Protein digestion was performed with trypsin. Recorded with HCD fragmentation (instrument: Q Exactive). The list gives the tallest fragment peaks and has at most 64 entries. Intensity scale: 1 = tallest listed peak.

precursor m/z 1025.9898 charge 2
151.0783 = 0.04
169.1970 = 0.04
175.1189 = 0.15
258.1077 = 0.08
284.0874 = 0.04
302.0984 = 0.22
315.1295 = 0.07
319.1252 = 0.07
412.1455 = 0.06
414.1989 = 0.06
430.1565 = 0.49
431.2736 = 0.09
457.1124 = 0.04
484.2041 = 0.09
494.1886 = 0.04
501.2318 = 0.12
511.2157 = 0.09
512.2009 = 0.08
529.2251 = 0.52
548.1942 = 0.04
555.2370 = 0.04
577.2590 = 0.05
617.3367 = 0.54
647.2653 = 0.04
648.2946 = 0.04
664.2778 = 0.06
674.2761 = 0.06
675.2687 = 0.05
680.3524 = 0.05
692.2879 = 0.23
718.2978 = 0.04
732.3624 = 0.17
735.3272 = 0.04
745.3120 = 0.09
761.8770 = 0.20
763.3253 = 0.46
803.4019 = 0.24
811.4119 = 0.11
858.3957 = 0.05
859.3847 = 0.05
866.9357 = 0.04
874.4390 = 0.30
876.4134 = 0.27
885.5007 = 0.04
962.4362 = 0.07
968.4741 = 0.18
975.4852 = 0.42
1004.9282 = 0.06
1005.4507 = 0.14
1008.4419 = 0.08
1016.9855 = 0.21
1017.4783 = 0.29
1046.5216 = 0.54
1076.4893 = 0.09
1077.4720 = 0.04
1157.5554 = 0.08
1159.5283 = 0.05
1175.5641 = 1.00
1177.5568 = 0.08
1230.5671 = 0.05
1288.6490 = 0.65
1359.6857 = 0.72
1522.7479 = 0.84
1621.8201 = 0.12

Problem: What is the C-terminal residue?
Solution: R, that is, arginine.

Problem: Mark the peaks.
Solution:
1175.5641: y11
1522.7479: y14
1359.6857: y13
1288.6490: y12
617.3367: y5
1046.5216: y10
529.2251: b5
430.1565: b4
763.3253: b7
975.4852: y9
874.4390: y8
1017.4783: precursor-NH3^2
876.4134: b8
803.4019: y7
692.2879: b6
302.0984: b3
1016.9855: precursor-H2O^2
761.8770: y14^2
968.4741: y18^2
732.3624: y6
175.1189: y1
1005.4507: b9
501.2318: a5
1621.8201: y15
811.4119: y15^2
431.2736: y3
1076.4893: b10
745.3120: b7-H2O
511.2157: b5-H2O
512.2009: b5-NH3
1157.5554: y11-H2O
258.1077: internal EQ
315.1295: internal GEQ
412.1455: b4-H2O
674.2761: b6-H2O
414.1989: internal GEQV
680.3524: y13^2
1159.5283: b11-H2O
1230.5671: b12-H2O
675.2687: b6-NH3
858.3957: b8-H2O
859.3847: b8-NH3
735.3272: a7
284.0874: b3-H2O
866.9357: y16-NH3^2

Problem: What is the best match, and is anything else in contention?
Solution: DGEQVYAIEATAADGEQKR
Est. probability: 99%
Also possible: none found

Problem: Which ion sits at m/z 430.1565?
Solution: Assignment for m/z 430.1565: b4, i.e. the first 4 residues (DGEQ), charge 1+.

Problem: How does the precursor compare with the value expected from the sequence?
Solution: theoretical_mz=1025.9874; error=+2.3 ppm.

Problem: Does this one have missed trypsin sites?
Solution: Missed cleavages: 1; C-terminal to K18.